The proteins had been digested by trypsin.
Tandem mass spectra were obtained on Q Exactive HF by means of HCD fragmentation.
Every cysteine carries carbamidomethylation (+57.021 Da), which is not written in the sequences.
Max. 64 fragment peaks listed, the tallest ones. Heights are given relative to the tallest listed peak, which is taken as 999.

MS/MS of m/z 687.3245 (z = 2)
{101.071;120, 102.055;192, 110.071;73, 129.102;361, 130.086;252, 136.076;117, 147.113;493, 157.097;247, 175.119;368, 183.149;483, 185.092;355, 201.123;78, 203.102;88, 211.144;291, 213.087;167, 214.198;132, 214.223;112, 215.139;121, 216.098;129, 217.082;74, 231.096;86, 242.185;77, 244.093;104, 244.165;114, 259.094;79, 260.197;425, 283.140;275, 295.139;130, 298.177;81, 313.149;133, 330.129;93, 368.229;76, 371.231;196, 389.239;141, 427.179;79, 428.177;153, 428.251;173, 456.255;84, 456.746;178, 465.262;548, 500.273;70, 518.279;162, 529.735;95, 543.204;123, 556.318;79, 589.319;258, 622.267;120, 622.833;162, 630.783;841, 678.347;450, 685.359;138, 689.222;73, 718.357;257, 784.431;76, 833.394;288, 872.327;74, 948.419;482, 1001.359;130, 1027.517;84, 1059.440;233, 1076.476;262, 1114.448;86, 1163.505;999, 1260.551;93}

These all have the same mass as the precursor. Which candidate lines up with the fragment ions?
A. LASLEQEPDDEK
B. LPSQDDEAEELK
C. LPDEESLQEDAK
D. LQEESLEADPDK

Candidate B. Matched fragment ions of the b and y series: 3 for A, 15 for B, 5 for C and 3 for D.

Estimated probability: 99%
Marked peaks:
1163.505	y10
630.783	y11^2
147.113	y1
183.149	a2
948.419	y8
260.197	y2
129.102	y1-18
185.092	internal PS
211.144	b2
833.394	y7
1076.476	y9
589.319	y5
718.357	y6
130.086	y1-17
157.097	internal PS-28
1059.440	y9-17
371.231	y3-18
102.055	Imm-E
518.279	y4
428.177	internal PSQD
389.239	y3
313.149	internal PSQ
295.139	internal PSQ-18
216.098	internal SQ
543.204	internal PSQDD
101.071	Imm-Q
622.267	y11-17^2
244.093	internal QD
529.735	y9-18^2
330.129	internal EAE
1260.551	y11
231.096	internal EE-28
1114.448	b10
298.177	b3
259.094	internal EE
242.185	y2-18
500.273	y4-18